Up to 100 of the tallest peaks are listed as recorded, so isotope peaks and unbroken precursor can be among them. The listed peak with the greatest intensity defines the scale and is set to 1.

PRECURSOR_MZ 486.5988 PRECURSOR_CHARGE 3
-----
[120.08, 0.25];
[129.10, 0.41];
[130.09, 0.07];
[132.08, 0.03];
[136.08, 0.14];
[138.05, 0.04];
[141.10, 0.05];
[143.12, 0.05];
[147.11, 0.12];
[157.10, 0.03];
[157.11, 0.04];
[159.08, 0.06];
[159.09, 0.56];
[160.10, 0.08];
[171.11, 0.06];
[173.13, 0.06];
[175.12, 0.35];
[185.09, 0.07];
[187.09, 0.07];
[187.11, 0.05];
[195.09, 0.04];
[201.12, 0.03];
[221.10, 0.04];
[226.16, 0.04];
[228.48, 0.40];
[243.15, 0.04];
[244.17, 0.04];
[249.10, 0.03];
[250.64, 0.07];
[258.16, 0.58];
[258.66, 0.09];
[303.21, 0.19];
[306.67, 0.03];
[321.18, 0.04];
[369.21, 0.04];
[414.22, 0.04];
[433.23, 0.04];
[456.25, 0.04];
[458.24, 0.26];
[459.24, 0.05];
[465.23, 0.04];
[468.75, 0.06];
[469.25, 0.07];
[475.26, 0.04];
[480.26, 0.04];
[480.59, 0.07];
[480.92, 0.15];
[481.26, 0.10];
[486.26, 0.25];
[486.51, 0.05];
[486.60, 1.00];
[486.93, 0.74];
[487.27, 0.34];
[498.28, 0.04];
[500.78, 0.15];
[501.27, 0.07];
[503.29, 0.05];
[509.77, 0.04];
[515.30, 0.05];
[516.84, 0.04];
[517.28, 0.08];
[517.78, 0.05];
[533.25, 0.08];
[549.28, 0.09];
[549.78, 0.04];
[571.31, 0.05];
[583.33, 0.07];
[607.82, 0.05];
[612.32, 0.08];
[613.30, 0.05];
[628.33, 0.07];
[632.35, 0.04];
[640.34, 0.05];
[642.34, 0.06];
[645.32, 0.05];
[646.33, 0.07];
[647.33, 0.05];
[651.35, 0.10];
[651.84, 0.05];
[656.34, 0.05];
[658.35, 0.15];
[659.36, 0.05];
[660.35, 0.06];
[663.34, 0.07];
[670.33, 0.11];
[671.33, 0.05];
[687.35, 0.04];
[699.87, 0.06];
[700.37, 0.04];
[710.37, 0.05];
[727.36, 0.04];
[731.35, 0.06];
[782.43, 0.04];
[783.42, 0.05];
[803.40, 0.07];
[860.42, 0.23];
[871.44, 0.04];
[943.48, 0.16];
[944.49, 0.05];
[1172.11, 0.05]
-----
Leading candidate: RSVDISLGDSPRR (0.99)
PTMs: none | Calculated mass: 1456.7746 Da | Intensity explained: 49% | Backbone bonds with an ion: 8 of 12 | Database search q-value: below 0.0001 | Source protein: Pleckstrin homology domain-containing family A member 7 (PLEKHA7, Q6IQ23) | Position in protein: 603-615 | Taxon: Homo sapiens | Neutral mass: 1456.775 Da | Order not shown by the fragments: V3-D4, G8-D9, S10-R12
Peak annotations: y1 175.12, y4 515.30, y4++ 258.16, y6 687.35, y9++ 500.78, y11++ 607.82, y12++ 651.35, b4 458.24, b5 571.31, b6 658.35, b9 943.48, b12++ 642.34, y4-NH3 498.28, y5-H2O 612.32, y5-NH3 613.30, y5-H2O++ 306.67, y6-NH3 670.33, y7-H2O 782.43, y7-NH3 783.42, y10-H2O++ 549.28, b4-NH3++ 221.10, b6-H2O 640.34, p-H2O+++ 480.59, p-NH3+++ 480.92, p+++ 486.60, y4++ isotope 258.66, b4 isotope 459.24, p-NH3+++ isotope 481.26, p+++ isotope 486.93, p+++ 2nd isotope 487.27, y10-H2O++ isotope 549.78, y12++ isotope 651.84, b9 isotope 944.49

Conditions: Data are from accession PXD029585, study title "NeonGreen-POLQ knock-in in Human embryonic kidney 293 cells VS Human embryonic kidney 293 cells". The sample is from Homo sapiens. Experimental condition: strain: HEK-293T; material: nuclear extract; extract: mNeonGreen-Trap immunoprecipitation. The digest was prepared with trypsin. Peptides were fragmented with HCD and the spectra were recorded on Orbitrap Exploris 480.